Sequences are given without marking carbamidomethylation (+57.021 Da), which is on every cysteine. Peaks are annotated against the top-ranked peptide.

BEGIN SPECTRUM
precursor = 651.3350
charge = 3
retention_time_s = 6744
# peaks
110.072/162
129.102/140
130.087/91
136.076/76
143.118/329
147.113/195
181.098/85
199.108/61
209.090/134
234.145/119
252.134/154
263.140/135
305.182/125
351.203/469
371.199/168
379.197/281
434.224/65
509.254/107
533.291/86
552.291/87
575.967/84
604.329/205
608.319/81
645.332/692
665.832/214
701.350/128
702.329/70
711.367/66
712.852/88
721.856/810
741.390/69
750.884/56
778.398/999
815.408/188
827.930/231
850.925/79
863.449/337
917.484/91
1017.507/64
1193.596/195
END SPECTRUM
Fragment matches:
147.113	y1 +K
234.145	y2 +S
305.182	y3 +A
434.224	y4 +E
533.291	y5 +V
604.329	y6 +A
741.390	y7 +H
371.199	y7 2+
1017.507	y9 +FE
509.254	y9 2+
721.856	y13 2+
778.398	y14 2+ +I
827.930	y15 2+ +V
552.291	y15 3+
863.449	y16 2+ +A
575.967	y16 3+
608.319	y17 3+ +P
129.102	y1-H2O
130.087	y1-NH3
712.852	y13-H2O 2+
209.090	b2-H2O
379.197	b4-H2O
917.484	b9-H2O
1193.596	b11-H2O
665.832	b12-H2O 2+
701.350	b13-H2O 2+
750.884	b14-H2O 2+
815.408	b15-H2O 2+
850.925	b16-H2O 2+
199.108	a2
645.332	precursor-H2O 3+
110.072	imm. H
Potential peptides:
1) EPAVIGRPDFEHAVEASK: very high
Molecular formula: C86H134N24O28 | Precursor error: +1.7 ppm | Intensity explained: 82% | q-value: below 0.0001 | Observed mass: 1950.983 Da | Residues the ladder does not order: G6-D9, F10-E11

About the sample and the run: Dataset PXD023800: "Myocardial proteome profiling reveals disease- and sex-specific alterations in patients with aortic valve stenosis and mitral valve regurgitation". The analysed material came from Homo sapiens. Sample conditions: run type: pooled QC; method: Q Exactive HF-X, label-free data-dependent acquisition, unfractionated. The proteins had been digested by trypsin. These are HCD spectra.